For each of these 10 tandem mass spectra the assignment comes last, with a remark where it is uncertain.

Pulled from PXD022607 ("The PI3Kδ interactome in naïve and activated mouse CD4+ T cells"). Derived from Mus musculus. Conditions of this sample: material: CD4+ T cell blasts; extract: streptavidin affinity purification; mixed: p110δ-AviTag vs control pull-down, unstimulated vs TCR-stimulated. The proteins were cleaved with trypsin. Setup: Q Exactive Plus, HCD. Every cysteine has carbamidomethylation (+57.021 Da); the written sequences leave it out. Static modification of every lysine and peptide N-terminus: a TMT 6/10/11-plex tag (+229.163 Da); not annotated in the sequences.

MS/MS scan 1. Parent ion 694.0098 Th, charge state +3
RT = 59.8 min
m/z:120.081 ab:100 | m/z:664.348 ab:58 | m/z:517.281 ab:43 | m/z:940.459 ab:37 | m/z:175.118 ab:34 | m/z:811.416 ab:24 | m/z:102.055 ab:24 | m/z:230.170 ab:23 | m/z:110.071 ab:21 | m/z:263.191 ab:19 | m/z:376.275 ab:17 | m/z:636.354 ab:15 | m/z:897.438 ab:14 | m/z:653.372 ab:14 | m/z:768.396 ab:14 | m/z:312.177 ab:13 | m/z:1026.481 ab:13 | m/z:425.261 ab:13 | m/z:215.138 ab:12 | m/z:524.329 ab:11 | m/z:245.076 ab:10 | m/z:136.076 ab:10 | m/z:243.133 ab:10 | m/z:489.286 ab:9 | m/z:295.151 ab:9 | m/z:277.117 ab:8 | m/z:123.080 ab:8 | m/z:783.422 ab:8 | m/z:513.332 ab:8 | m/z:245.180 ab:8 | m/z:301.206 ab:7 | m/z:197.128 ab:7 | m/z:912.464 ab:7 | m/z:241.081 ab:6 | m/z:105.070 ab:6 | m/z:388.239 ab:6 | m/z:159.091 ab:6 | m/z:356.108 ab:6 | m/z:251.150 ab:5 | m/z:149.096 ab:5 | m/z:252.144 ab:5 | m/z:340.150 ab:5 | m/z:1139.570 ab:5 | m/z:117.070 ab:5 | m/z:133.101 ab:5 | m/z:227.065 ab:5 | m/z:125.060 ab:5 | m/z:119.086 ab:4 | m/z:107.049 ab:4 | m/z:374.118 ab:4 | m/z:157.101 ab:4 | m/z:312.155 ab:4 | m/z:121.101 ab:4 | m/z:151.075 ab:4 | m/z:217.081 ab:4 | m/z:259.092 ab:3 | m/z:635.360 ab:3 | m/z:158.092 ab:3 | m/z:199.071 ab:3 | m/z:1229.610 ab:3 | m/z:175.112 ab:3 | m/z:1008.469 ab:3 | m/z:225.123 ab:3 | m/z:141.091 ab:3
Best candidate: ASEFFELEEDEVLHR via the M+1 peak
Assignment confidence: very strong
PTMs: only the fixed ones; Molecular formula: C90[13C]4H140N21[15N]O31; Share of listed intensity explained: 80%; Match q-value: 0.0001; Species: Mus musculus
Peak assignments:
175.118 y1+ +R
312.177 y2+ +H
425.261 y3+ +L
524.329 y4+ +V
653.372 y5+ +E
768.396 y6+ +D
897.438 y7+ +E
1026.481 y8+ +E
1139.570 y9+ +L
301.206 b1+ +A
388.239 b2+ +S
517.281 b3+ +E
664.348 b4+ +F
811.416 b5+ +F
940.459 b6+ +E
158.092 y1-NH3+
295.151 y2-NH3+
635.360 y5-H2O+
1008.469 y8-H2O+
489.286 a3+
636.354 a4+
783.422 a5+
912.464 a6+
199.071 internal SE-H2O
215.138 internal EL-CO
217.081 internal SE
225.123 internal EL-H2O
227.065 internal ED-H2O
241.081 internal EE-H2O
243.133 internal EL
245.076 internal ED
251.150 internal LH
259.092 internal EE
277.117 internal EF
356.108 internal EED-H2O
374.118 internal EED
102.055 imm E
110.071 imm H
120.081 imm F
230.170 tag ion

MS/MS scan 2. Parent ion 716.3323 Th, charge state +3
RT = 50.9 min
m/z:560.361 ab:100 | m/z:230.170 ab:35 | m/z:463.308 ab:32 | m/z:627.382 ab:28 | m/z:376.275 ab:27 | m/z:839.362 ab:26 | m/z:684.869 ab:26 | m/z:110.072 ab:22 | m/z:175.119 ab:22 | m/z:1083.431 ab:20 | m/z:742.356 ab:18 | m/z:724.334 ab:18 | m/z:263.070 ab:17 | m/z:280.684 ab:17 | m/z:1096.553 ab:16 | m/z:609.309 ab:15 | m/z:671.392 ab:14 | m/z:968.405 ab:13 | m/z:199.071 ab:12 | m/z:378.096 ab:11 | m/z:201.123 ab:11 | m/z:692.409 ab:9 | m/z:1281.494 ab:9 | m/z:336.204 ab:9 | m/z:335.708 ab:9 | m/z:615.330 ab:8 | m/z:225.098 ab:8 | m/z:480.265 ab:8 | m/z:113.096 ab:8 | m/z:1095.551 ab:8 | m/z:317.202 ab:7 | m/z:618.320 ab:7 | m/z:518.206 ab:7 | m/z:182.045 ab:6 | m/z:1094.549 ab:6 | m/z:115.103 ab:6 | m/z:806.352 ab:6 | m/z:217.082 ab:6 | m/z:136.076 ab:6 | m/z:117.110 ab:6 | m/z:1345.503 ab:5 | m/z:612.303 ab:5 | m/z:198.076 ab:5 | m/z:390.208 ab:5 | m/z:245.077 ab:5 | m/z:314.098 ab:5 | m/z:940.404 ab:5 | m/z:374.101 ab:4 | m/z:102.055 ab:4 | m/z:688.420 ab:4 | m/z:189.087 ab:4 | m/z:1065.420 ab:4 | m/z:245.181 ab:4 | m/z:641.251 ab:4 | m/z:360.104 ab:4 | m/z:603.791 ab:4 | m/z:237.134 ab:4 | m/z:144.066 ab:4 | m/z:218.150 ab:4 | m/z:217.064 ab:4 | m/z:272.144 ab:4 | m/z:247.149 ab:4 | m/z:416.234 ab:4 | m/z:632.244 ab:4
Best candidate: SYEDDEDM[+15.9949]DLQPSK via the M+1 peak
Assignment confidence: very strong
PTMs: oxidation on M8; Molecular formula: C84[13C]8H142N18[15N]2O36S; Share of listed intensity explained: 58%; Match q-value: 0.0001; Species: Mus musculus
Peak assignments:
376.275 y1+ +K
463.308 y2+ +S
560.361 y3+ +P
280.684 y3++
688.420 y4+ +Q
317.202 b1+ +S
480.265 b2+ +Y
609.309 b3+ +E
724.334 b4+ +D
839.362 b5+ +D
968.405 b6+ +E
1083.431 b7+ +D
1345.503 b9+ +M[+15.9949]D
671.392 y4-NH3+
335.708 y4-H2O++
336.204 y4-NH3++
1065.420 b7-H2O+
1281.494 b9-CH4SO+
940.404 a6+
217.082 internal ED-CO
245.077 internal ED
263.070 internal DM[+15.9949]
360.104 internal EDD
378.096 internal DM[+15.9949]D
102.055 imm E
136.076 imm Y
230.170 tag ion

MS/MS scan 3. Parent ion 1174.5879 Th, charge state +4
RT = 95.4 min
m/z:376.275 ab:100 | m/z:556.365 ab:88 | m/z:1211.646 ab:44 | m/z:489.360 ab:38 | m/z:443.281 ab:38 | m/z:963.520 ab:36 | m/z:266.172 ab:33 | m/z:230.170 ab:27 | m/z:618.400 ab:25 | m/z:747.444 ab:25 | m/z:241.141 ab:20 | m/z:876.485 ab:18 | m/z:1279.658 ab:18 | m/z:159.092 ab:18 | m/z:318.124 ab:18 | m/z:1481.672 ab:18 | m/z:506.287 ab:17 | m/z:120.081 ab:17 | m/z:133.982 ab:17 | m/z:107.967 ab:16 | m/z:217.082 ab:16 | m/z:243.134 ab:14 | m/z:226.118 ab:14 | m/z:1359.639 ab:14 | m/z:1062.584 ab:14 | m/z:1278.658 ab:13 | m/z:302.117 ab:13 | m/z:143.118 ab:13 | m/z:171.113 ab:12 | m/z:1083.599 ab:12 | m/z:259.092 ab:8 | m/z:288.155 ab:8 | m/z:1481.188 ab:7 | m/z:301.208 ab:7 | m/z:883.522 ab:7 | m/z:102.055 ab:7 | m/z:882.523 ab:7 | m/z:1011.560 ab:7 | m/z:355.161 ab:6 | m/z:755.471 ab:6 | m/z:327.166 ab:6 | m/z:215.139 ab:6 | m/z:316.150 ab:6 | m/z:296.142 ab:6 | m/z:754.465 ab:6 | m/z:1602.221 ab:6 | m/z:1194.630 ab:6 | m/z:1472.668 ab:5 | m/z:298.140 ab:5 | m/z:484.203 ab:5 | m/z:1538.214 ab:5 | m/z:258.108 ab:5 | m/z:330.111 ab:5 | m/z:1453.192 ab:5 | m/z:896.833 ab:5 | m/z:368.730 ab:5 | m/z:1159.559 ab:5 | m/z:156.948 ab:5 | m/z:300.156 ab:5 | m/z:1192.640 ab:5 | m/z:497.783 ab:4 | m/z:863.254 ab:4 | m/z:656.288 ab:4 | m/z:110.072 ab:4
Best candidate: AAALPTQEAEPQEEAEVVHEDN[+0.9840]EWGIELVSEVSEEELK via the M+2 peak
Assignment confidence: weak
Also possible: AAALPTQEAEPQEEAEVVHEDNEWGIELVSEVSEEELK via the M+3 peak (weak); AAALPTQEAEPQ[+0.9840]EEAEVVHEDNEWGIELVSEVSEEELK via the M+2 peak (very weak)
Species: Mus musculus
Peak assignments (top candidate):
376.275 y1+ +K
489.360 y2+ +L
618.400 y3+ +E
747.444 y4+ +E
876.485 y5+ +E
963.520 y6+ +S
1062.584 y7+ +V
1278.658 y9+ +SE
301.208 b1+ +A
443.281 b3+ +AA
556.365 b4+ +L
754.465 b6+ +PT
882.523 b7+ +Q
1011.560 b8+ +E
1211.646 b10+ +AE
1359.639 b23++
1481.188 b25++ +WG
1159.559 y18-NH3++
1194.630 b10-NH3+
1472.668 b25-NH3++
143.118 internal GI-CO
171.113 internal GI
215.139 internal IE-CO
217.082 internal SE
226.118 internal PQ
243.134 internal IE
258.108 internal QE
259.092 internal EE
298.140 internal AEP
300.156 internal AEV
316.150 internal VSE
327.166 internal PTQ
355.161 internal EPQ
484.203 internal EPQE
656.288 internal PTQEAE
102.055 imm E
110.072 imm H
159.092 imm W
230.170 tag ion
755.471 b6+ M+1
883.522 b7+ M+1
1279.658 y9+ M+1

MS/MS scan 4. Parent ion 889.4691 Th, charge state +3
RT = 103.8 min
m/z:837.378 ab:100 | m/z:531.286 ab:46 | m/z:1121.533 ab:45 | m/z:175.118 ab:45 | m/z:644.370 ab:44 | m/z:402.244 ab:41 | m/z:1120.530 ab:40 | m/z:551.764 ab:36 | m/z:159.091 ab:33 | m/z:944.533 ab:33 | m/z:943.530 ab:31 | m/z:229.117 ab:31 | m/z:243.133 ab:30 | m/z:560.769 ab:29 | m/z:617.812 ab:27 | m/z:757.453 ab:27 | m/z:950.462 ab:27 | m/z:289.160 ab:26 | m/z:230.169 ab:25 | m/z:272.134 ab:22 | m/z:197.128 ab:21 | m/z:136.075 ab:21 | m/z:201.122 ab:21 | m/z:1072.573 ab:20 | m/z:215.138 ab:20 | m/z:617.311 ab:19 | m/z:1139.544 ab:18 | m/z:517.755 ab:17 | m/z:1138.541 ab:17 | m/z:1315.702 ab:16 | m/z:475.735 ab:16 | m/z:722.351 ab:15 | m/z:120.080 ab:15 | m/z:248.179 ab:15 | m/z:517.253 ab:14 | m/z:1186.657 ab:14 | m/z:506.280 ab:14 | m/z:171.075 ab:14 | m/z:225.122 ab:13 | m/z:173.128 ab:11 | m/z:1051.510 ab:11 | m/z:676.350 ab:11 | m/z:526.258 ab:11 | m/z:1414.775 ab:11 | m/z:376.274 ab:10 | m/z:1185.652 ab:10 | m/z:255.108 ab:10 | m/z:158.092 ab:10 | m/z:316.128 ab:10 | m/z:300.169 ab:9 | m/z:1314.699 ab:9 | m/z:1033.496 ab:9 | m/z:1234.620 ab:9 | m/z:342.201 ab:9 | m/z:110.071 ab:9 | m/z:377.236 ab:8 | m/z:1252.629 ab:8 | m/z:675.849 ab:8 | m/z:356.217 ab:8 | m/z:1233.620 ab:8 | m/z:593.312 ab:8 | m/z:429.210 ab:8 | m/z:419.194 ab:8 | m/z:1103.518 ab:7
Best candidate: FESEDLTSIVELEWLLEINR via the M+2 peak
Assignment confidence: very strong
PTMs: only the fixed ones; Molecular formula: C118[13C]4H191N26[15N]O39; Share of listed intensity explained: 77%; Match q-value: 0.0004; Species: Mus musculus
Peak assignments:
175.118 y1+ +R
289.160 y2+ +N
402.244 y3+ +I
531.286 y4+ +E
644.370 y5+ +L
757.453 y6+ +L
943.530 y7+ +W
1072.573 y8+ +E
1185.652 y9+ +L
1314.699 y10+ +E
377.236 b1+ +F
506.280 b2+ +E
593.312 b3+ +S
722.351 b4+ +E
837.378 b5+ +D
950.462 b6+ +L
1051.510 b7+ +T
1138.541 b8+ +S
158.092 y1-NH3+
272.134 y2-NH3+
1033.496 b7-H2O+
1120.530 b8-H2O+
1233.620 b9-H2O+
173.128 internal SI-CO
197.128 internal LT-H2O
201.122 internal SI
215.138 internal LT
225.122 internal EL-H2O
229.117 internal DL
243.133 internal EL
300.169 internal WL
316.128 internal EW
342.201 internal IVE
356.217 internal LLE
429.210 internal LEW
120.080 imm F
159.091 imm W
230.169 tag ion
944.533 y7+ M+1
1121.533 b8-H2O+ M+1
1139.544 b8+ M+1
1186.657 y9+ M+1
1234.620 b9-H2O+ M+1
1315.702 y10+ M+1

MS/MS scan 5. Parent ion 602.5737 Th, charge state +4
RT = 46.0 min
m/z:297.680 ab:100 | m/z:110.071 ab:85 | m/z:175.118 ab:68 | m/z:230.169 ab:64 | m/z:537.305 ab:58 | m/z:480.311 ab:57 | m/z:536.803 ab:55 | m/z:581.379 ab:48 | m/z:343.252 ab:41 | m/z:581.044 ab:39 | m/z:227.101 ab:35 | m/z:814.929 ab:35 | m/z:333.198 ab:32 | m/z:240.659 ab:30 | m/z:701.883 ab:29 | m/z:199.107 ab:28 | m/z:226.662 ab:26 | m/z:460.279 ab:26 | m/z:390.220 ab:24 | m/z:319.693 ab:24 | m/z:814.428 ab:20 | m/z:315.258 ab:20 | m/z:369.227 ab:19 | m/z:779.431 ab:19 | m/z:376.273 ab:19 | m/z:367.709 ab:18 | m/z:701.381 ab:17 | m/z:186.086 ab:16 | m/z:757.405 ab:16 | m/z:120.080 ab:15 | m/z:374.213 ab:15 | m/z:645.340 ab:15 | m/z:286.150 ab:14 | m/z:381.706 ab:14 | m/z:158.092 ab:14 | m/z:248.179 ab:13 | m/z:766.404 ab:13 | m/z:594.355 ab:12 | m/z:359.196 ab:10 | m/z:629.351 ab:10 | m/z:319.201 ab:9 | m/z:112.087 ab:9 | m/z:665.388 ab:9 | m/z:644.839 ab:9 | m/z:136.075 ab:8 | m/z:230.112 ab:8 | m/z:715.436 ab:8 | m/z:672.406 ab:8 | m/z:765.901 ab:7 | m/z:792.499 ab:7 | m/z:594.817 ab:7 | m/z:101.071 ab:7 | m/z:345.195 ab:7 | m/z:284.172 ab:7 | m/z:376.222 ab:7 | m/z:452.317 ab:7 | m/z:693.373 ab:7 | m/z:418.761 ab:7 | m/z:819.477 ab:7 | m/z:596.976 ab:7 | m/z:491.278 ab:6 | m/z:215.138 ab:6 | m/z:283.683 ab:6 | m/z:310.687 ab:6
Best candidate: IHNANPELTDGQIQAMLRR via the M+1 peak
Assignment confidence: very strong
PTMs: only the fixed ones; Molecular formula: C99[13C]4H173N32[15N]O31S; Share of listed intensity explained: 71%; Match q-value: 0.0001; Species: Mus musculus
Peak assignments:
175.118 y1+ +R
536.803 y9++
644.839 y11++ +TD
701.381 y12++ +L
765.901 y13++ +E
814.428 y14++ +P
343.252 b1+ +I
480.311 b2+ +H
240.659 b2++
594.355 b3+ +N
297.680 b3++
665.388 b4+ +A
333.198 b4++
779.431 b5+ +N
390.220 b5++
158.092 y1-NH3+
629.351 y5-NH3+
757.405 y6-NH3+
381.706 b5-NH3++
315.258 a1+
452.317 a2+
186.086 internal NA
199.107 internal PE-CO
215.138 internal LT
227.101 internal PE
101.071 imm Q
110.071 imm H
112.087 imm R-NH3
230.169 tag ion
537.305 y9++ M+1
645.340 y11++ M+1
701.883 y12++ M+1
766.404 y13++ M+1
814.929 y14++ M+1

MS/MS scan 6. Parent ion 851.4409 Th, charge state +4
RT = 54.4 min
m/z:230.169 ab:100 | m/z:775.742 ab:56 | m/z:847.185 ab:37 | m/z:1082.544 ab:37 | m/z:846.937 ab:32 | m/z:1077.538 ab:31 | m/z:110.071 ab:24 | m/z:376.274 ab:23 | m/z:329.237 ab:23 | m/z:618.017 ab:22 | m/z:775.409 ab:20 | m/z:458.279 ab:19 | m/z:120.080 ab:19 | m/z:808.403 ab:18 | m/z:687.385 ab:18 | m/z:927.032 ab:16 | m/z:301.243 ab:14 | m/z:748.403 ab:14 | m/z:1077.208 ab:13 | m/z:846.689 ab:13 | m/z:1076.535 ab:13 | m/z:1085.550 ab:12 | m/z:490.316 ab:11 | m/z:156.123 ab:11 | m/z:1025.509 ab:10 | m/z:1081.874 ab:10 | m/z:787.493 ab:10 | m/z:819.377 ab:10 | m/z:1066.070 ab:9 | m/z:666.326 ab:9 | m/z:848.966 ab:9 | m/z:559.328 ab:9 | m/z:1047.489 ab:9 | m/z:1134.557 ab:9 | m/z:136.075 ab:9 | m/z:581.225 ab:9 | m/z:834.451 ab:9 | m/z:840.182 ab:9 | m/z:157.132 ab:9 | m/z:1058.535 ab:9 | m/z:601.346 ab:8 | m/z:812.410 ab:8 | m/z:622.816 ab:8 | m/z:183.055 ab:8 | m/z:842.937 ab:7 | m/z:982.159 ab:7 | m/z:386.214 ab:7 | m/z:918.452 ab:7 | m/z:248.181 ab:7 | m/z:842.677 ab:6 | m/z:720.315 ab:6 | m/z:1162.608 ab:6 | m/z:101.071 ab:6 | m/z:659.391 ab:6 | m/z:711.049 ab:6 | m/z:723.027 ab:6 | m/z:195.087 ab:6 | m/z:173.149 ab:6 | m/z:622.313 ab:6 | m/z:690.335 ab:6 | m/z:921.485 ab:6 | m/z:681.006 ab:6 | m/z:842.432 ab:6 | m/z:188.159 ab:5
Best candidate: VETQFQN[+0.9840]GHYDKCVFALREENK via the M+2 peak
Assignment confidence: strong
PTMs: deamidation on N7; Molecular formula: C142[13C]12H237N36[15N]3O45S; Share of listed intensity explained: 60%; Species: Mus musculus
Peak assignments:
376.274 y1+ +K
490.316 y2+ +N
748.403 y4+ +EE
618.017 y11+++
1162.608 y15++
775.409 y15+++
329.237 b1+ +V
458.279 b2+ +E
559.328 b3+ +T
687.385 b4+ +Q
834.451 b5+ +F
1077.538 b7+ +QN[+0.9840]
1134.557 b8+ +G
601.346 y3-H2O+
301.243 a1+
659.391 a4+
846.689 precursor-NH3++++
101.071 imm Q
110.071 imm H
120.080 imm F
136.075 imm Y
230.169 tag ion
775.742 y15+++ M+1
846.937 precursor-NH3++++ M+1
847.185 precursor-NH3++++ M+2

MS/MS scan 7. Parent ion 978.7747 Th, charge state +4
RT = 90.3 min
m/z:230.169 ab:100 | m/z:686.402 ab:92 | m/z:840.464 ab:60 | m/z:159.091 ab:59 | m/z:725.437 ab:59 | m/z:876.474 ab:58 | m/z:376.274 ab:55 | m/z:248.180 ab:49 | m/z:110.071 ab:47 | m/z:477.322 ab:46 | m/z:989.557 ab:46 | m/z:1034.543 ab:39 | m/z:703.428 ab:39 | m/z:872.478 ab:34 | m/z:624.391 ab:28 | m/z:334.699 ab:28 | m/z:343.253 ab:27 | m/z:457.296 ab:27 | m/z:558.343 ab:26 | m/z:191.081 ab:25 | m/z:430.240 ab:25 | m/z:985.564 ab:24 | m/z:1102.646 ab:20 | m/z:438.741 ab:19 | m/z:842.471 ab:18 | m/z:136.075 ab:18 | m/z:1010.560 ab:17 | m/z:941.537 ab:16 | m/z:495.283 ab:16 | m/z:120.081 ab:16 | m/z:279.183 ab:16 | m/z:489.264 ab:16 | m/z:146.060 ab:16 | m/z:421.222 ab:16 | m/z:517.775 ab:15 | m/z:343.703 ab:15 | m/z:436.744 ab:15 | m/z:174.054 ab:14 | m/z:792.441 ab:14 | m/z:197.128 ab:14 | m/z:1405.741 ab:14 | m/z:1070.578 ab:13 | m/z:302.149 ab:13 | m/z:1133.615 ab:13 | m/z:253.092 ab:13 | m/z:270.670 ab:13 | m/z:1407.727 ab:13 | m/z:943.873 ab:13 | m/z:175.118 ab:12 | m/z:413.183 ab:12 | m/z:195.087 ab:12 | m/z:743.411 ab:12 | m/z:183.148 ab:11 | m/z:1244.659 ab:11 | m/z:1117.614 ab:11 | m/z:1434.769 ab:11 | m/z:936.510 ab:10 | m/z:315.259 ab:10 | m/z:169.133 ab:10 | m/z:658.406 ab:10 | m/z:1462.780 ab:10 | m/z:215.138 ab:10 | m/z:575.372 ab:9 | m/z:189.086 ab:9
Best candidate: INTQW[+3.9949]LLTSGTTEANAWKSTLVGHDTFTK
Assignment confidence: strong
PTMs: oxidation to kynurenine on W5; Molecular formula: C167[13C]12H282N41[15N]3O53; Error: -8.7 ppm; Share of listed intensity explained: 62%; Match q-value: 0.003; Species: Streptomyces avidinii
Peak assignments:
376.274 y1+ +K
477.322 y2+ +T
624.391 y3+ +F
725.437 y4+ +T
840.464 y5+ +D
489.264 y6++ +H
1034.543 y7+ +G
517.775 y7++
1133.615 y8+ +V
1434.769 y11+ +STL
1117.614 y16++
1405.741 y22++
343.253 b1+ +I
457.296 b2+ +N
558.343 b3+ +T
686.402 b4+ +Q
876.474 b5+ +W[+3.9949]
989.557 b6+ +L
1102.646 b7+ +L
315.259 a1+
658.406 a4+
189.086 internal TS
195.087 internal GH
197.128 internal LT-H2O
215.138 internal LT
253.092 internal HD
110.071 imm H
120.081 imm F
159.091 imm W
230.169 tag ion

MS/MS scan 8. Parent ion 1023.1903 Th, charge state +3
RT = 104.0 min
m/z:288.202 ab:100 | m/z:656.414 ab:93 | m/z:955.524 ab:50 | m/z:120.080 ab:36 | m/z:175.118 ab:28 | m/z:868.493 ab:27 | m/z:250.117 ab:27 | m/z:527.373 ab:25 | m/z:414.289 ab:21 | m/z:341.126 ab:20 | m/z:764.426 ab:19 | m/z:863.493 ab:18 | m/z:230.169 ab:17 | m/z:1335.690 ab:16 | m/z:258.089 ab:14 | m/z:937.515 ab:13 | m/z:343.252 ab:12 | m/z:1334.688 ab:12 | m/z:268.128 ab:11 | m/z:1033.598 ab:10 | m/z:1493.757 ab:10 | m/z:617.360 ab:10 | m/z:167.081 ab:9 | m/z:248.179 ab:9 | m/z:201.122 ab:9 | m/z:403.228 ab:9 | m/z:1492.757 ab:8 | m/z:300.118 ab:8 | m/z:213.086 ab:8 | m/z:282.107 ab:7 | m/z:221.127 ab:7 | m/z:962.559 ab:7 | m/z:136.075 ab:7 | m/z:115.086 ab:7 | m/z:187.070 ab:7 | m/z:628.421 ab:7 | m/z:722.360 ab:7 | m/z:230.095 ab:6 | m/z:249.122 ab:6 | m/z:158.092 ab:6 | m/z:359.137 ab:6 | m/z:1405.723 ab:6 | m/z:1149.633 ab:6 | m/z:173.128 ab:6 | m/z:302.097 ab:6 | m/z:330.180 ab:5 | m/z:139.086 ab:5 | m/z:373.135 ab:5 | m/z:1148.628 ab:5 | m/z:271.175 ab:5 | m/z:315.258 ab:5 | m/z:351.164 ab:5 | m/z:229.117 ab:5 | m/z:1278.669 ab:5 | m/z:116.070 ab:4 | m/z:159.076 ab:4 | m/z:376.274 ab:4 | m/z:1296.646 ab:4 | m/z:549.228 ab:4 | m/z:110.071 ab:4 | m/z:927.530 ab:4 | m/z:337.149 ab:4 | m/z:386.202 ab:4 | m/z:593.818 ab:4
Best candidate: LALEPDSPCTFLSAGEDAVVFTIDLR via the M+2 peak
Assignment confidence: very strong
PTMs: only the fixed ones; Molecular formula: C134[13C]4H218N31[15N]O44S; Share of listed intensity explained: 85%; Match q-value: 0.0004; Species: Mus musculus
Peak assignments:
175.118 y1+ +R
288.202 y2+ +L
403.228 y3+ +D
617.360 y5+ +TI
764.426 y6+ +F
863.493 y7+ +V
962.559 y8+ +V
1033.598 y9+ +A
1148.628 y10+ +D
1334.688 y12+ +GE
1405.723 y13+ +A
1492.757 y14+ +S
343.252 b1+ +L
414.289 b2+ +A
527.373 b3+ +L
656.414 b4+ +E
868.493 b6+ +PD
955.524 b7+ +S
158.092 y1-NH3+
271.175 y2-NH3+
386.202 y3-NH3+
937.515 b7-H2O+
315.258 a1+
628.421 a4+
927.530 a7+
159.076 internal SA
173.128 internal LS-CO
187.070 internal GE
201.122 internal LS
213.086 internal PD
221.127 internal TF-CO
229.117 internal ID
230.095 internal PC-CO
249.122 internal TF
258.089 internal PC
282.107 internal PDS-H2O
300.118 internal PDS
302.097 internal GED
341.126 internal PCT-H2O
359.137 internal PCT
373.135 internal AGED
120.080 imm F
230.169 tag ion
1149.633 y10+ M+1
1335.690 y12+ M+1
1493.757 y14+ M+1

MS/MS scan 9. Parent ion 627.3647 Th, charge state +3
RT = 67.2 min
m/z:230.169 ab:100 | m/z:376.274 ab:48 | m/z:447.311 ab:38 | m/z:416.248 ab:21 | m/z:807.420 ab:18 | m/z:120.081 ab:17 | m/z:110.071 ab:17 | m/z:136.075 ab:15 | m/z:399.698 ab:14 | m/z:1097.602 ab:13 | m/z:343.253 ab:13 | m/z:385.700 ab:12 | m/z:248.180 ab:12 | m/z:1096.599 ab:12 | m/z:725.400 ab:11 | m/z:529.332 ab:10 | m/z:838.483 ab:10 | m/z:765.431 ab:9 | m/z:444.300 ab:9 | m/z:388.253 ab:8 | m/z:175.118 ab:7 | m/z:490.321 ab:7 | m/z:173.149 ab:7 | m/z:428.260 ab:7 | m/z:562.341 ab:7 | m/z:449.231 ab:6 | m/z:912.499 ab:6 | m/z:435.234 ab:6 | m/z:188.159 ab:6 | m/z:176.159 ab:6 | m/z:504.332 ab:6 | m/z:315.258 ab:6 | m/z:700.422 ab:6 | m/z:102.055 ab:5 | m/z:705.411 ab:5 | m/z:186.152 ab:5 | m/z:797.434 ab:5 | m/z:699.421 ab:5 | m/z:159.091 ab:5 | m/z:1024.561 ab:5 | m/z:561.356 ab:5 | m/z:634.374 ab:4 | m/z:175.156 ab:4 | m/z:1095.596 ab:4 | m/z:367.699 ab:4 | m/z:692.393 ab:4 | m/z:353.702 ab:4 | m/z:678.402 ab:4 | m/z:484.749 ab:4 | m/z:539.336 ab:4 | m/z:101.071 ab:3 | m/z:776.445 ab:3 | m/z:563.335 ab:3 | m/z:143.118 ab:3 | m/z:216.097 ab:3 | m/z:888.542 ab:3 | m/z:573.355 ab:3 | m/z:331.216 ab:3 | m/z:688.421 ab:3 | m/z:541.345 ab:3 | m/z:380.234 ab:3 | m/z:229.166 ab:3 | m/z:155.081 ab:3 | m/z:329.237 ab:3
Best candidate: TLPFSENVSAVQK via the M+2 peak
Assignment confidence: strong
PTMs: only the fixed ones; Molecular formula: C79[13C]8H142N18[15N]2O25; Share of listed intensity explained: 34%; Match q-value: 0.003; Species: Mus musculus
Peak assignments:
376.274 y1+ +K
504.332 y2+ +Q
331.216 b1+ +T
444.300 b2+ +L
688.421 b4+ +PF
765.431 y12-H2O++
101.071 imm Q
102.055 imm E
120.081 imm F
230.169 tag ion

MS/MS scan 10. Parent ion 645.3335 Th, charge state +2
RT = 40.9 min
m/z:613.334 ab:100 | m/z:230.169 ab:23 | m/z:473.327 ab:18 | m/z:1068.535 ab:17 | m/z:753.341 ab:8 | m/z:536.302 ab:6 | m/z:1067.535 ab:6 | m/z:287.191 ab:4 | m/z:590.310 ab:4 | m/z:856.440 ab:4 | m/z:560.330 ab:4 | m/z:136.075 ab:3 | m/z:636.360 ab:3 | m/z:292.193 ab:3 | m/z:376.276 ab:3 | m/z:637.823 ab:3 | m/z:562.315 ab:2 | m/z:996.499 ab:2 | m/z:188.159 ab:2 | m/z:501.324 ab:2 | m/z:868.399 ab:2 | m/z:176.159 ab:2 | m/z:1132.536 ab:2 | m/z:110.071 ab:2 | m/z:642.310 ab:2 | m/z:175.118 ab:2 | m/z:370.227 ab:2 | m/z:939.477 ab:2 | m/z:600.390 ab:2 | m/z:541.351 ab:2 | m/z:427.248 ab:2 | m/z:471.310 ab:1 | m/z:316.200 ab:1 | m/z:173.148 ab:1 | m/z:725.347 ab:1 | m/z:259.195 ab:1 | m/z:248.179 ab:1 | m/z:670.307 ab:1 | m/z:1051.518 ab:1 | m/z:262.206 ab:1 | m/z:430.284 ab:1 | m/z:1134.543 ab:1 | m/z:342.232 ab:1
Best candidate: GM[+15.9949]GYM[+31.9898]PK
Assignment confidence: weak
Peak assignments:
376.276 y1+ +K
473.327 y2+ +P
636.360 y3+ +M[+31.9898]
856.440 y5+ +GY
287.191 b1+ +G
939.477 y6-CH4SO+
370.227 b2-CH4SO+
427.248 b3-CH4SO+
590.310 b4-CH4SO+
753.341 b5-CH4SO+
259.195 a1+
613.334 precursor-CH4SO++
136.075 imm Y
230.169 tag ion